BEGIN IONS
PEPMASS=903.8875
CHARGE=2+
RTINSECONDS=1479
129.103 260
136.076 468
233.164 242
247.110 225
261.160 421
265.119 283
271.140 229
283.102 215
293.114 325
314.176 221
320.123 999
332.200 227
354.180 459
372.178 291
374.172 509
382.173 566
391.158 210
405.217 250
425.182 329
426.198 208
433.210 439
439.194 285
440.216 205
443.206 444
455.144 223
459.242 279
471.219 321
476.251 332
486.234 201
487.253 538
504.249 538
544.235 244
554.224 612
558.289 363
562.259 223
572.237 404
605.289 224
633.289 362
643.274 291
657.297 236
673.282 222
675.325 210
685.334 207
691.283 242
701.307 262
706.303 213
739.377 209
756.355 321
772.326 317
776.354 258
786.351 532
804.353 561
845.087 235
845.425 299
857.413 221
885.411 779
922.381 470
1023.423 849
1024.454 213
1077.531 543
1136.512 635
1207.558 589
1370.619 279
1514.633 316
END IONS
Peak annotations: 706.303 y6, 922.381 y8, 1023.423 y9, 1136.512 y10, 1207.558 y11, 1370.619 y12, 293.114 b2, 885.411 b8, 265.119 a2, 857.413 a8, 486.234 int. EAER, 136.076 Imm-Y
Interpretation: YEGSYALTSEEAERSD
ID confidence: 90%
Lower-ranked matches: n/a
Molecular formula: C75H111N19O33; Matched intensity: 23%; Bond coverage: 7 of 15; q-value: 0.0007; Neutral mass: 1805.760 Da; Stretches of unproven order: Y1-E2, G3-S4, S9-E10, E11-D16

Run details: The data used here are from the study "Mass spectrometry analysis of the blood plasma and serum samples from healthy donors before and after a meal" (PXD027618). Organism: Homo sapiens. Healthy donors gave serum before a meal and 3, 5, 7 and 9 h after a meal to follow how microbiota-derived (non-human) peptides in the bloodstream change over time after food intake. Serum peptidomes were searched against a combined human and human-microbiota protein database. Sample conditions: material: blood serum; clinical group: healthy; extract: endogenous peptides (below 10 kDa ultrafiltrate, C18 desalted). Data were acquired on peptides that had not been treated with a protease. The peptides were measured on Q Exactive HF.